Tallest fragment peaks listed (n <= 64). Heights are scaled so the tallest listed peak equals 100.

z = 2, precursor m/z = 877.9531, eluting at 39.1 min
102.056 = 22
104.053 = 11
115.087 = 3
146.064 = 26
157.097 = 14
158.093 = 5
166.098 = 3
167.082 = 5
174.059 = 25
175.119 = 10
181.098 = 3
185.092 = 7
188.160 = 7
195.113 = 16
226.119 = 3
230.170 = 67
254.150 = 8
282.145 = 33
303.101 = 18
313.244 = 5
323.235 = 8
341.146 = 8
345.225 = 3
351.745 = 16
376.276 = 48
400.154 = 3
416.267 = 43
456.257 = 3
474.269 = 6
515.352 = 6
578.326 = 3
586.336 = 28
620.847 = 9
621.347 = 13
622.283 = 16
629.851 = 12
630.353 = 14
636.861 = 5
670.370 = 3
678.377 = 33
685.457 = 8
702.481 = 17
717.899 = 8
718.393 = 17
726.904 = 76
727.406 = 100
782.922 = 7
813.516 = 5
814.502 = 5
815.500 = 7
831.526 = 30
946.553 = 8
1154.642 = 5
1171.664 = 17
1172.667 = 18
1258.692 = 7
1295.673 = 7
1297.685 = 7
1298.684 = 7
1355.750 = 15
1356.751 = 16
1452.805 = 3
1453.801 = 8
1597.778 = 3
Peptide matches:
1. (ac)-MEPPSPQDEGLRK(tmt): 99%
Matched intensity: 82%
From protein: Voltage-dependent L-type calcium channel subunit alpha-1S (Cacna1s, Q02789)
Protein positions: 1-13
Precursor neutral mass: 1753.892 Da
Order not shown by the fragments: P6-Q7, G10-R12
Fragment assignments: 102.056 imm(E); 104.053 imm(M); 146.064 a1+; 157.097 PS-CO internal; 167.082 PS-H2O internal; 174.059 b1+; 185.092 PS internal; 195.113 PP internal; 226.119 PQ internal; 230.170 whole tag; 282.145 PPS internal; 303.101 b2+; 341.146 PQD internal; 376.276 y1+; 400.154 b3+; 456.257 EGLR internal; 515.352 y2-NH3+; 586.336 y8++; 620.847 y9-H2O++; 621.347 y9-H2O++ 13C; 622.283 PPSPQD internal; 629.851 y9++; 630.353 y9++ 13C; 678.377 y10++; 685.457 y4-NH3+; 702.481 y4+; 717.899 y11-H2O++; 718.393 y11-NH3++; 726.904 y11++; 727.406 y11++ 13C; 813.516 y5-H2O+; 814.502 y5-NH3+; 831.526 y5+; 946.553 y6+; 1154.642 y8-NH3+; 1171.664 y8+; 1172.667 y8+ 13C; 1258.692 y9+; 1355.750 y10+; 1356.751 y10+ 13C; 1452.805 y11+

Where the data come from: Organism(s): Mus musculus. Recorded for this sample: strain: C57BL/6 background; material: tibialis anterior muscle; health: mixed: healthy and Duchenne muscular dystrophy models; multiplexed genotypes: wild type, mdx, mdx52 (3 mice each); fraction: IEF fraction 22. Proteolysis was carried out with trypsin. Spectra from Q Exactive, fragmentation method HCD.